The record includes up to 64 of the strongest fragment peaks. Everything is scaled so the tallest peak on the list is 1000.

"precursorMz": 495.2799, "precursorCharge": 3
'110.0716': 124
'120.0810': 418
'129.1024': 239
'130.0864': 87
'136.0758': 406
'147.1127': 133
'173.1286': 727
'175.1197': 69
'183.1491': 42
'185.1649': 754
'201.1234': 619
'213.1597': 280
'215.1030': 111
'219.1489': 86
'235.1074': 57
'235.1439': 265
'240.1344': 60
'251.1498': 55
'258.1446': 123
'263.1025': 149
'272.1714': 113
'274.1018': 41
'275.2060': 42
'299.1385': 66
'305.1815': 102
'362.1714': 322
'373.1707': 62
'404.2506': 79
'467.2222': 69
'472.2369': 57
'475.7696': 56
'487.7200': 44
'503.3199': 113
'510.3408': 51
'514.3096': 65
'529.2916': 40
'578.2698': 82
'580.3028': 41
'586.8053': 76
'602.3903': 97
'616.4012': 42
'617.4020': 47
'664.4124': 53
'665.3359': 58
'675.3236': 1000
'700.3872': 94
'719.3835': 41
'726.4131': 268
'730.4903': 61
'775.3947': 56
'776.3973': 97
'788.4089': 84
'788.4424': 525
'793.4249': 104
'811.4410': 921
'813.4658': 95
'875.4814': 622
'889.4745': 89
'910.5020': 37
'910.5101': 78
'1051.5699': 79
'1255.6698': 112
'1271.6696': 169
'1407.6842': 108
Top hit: VIVDFVPNHTSKK (very strong)
PTMs: none | Precursor mass error: -1.1 ppm | Explained intensity: 34% | Bond coverage: 7 of 12 | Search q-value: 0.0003 | Protein match: Glycosyl hydrolase family 13 catalytic domain-containing protein (NEMVEDRAFT_v1g122234, A7SL23) | Protein positions: 58-70 | Residues the ladder does not order: V1-I2, P7-S11
Interpreted peaks: 110.0716 is imm. H, 120.0810 is imm. F, 129.1024 is y1-H2O, 130.0864 is y1-NH3, 147.1127 is y1, 185.1649 is a2, 213.1597 is b2, 275.2060 is y2, 362.1714 is int(VDF), 529.2916 is y9^2, 586.8053 is y10^2, 665.3359 is int(PNHTSK), 793.4249 is y7-H2O, 811.4410 is y7, 910.5101 is y8, 1271.6696 is y11

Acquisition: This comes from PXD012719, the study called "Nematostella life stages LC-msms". Sample from Nematostella vectensis. Digestion enzyme: trypsin. MS/MS acquired on Q Exactive. Fragment peaks have been charge-reduced to 1+ wherever their charge could be determined.